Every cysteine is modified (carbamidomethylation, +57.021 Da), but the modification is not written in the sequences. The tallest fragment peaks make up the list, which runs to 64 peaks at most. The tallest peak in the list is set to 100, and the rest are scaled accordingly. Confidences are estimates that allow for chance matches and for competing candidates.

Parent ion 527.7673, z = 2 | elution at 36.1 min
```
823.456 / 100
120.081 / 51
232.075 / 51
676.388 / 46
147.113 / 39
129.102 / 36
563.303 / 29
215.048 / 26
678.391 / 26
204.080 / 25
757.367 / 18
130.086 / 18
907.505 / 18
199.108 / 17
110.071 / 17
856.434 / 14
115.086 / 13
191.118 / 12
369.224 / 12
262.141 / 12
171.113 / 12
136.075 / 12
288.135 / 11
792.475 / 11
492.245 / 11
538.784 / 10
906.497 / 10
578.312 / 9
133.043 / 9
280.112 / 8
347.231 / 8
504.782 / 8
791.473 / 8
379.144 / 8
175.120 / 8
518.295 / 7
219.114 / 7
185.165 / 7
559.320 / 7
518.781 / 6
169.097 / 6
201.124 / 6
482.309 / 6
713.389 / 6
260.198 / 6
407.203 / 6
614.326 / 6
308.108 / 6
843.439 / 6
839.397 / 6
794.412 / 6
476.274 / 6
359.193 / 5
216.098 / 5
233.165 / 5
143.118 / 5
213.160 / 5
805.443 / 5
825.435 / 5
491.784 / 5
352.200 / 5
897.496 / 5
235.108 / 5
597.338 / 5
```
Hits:
1) ACFLSETVK	0.99
Mods: only the fixed ones; Chemical formula: C46H75N11O15S; Monoisotopic mass: 1053.5165 Da; Precursor error: +3.4 ppm; Share of listed intensity explained: 52%; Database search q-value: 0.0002; Source protein: L-2-hydroxyglutarate dehydrogenase, mitochondrial (L2hgdh, Q91YP0); Protein positions: 376-384; Protein's organism: Mus musculus; Observed mass: 1053.520 Da; Order not fixed by the main ion series: T7-V8
Peak assignments:
```
823.456 / 100 (y7)
120.081 / 51 (immonium F)
232.075 / 51 (b2)
676.388 / 46 (y6)
147.113 / 39 (y1)
129.102 / 36 (y1-H2O)
563.303 / 29 (y5)
215.048 / 26 (n/a)
678.391 / 26 (n/a)
204.080 / 25 (a2)
757.367 / 18 (n/a)
130.086 / 18 (y1-NH3)
907.505 / 18 (n/a)
199.108 / 17 (n/a)
110.071 / 17 (n/a)
856.434 / 14 (n/a)
115.086 / 13 (n/a)
191.118 / 12 (n/a)
369.224 / 12 (n/a)
262.141 / 12 (n/a)
171.113 / 12 (n/a)
136.075 / 12 (n/a)
288.135 / 11 (n/a)
792.475 / 11 (n/a)
492.245 / 11 (y8++)
538.784 / 10 (n/a)
906.497 / 10 (n/a)
578.312 / 9 (n/a)
133.043 / 9 (immonium C(cam))
280.112 / 8 (internal CF-CO)
347.231 / 8 (y3)
504.782 / 8 (n/a)
791.473 / 8 (n/a)
379.144 / 8 (b3)
175.120 / 8 (n/a)
518.295 / 7 (n/a)
219.114 / 7 (n/a)
185.165 / 7 (n/a)
559.320 / 7 (n/a)
518.781 / 6 (n/a)
169.097 / 6 (n/a)
201.124 / 6 (internal LS)
482.309 / 6 (n/a)
713.389 / 6 (n/a)
260.198 / 6 (n/a)
407.203 / 6 (n/a)
614.326 / 6 (n/a)
308.108 / 6 (internal CF)
843.439 / 6 (n/a)
839.397 / 6 (n/a)
794.412 / 6 (n/a)
476.274 / 6 (y4)
359.193 / 5 (n/a)
216.098 / 5 (n/a)
233.165 / 5 (n/a)
143.118 / 5 (n/a)
213.160 / 5 (n/a)
805.443 / 5 (y7-H2O)
825.435 / 5 (n/a)
491.784 / 5 (n/a)
352.200 / 5 (n/a)
897.496 / 5 (n/a)
235.108 / 5 (n/a)
597.338 / 5 (n/a)
```

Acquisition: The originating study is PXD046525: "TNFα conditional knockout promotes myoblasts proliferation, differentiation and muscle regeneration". Sample from Mus musculus. Experimental condition: material: primary myoblasts; genotype: floxed control (Tnf flox); time: 2 days differentiation; extract: cytoplasmic protein fraction. Digest: trypsin. Fragmentation: HCD; instrument: Orbitrap Exploris 480.